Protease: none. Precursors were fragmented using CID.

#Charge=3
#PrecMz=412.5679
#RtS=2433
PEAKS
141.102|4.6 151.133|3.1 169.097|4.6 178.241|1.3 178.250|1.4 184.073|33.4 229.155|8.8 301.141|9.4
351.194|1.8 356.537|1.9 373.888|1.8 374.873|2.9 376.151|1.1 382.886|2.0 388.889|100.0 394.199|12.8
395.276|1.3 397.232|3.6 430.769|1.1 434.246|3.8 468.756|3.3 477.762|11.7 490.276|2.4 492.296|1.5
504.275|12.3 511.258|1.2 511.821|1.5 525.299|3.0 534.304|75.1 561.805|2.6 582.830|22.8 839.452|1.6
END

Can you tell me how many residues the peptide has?
The peptide has 11 residues.

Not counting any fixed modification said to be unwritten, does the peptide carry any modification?
Modifications to report: none.

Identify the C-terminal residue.
Leucine or isoleucine, i.e. L/I.

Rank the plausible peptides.
APLSPRTFHPL, 0.99

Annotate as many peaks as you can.
a2 141.102; b2 169.097; y2 229.155; y9^3+ 356.537; y10^3+ 388.889; y7^2+ 434.246; y8-H2O^2+ 468.756; y8^2+ 477.762; b9^2+ 504.275; y9-H2O^2+ 525.299; y9^2+ 534.304; y10^2+ 582.830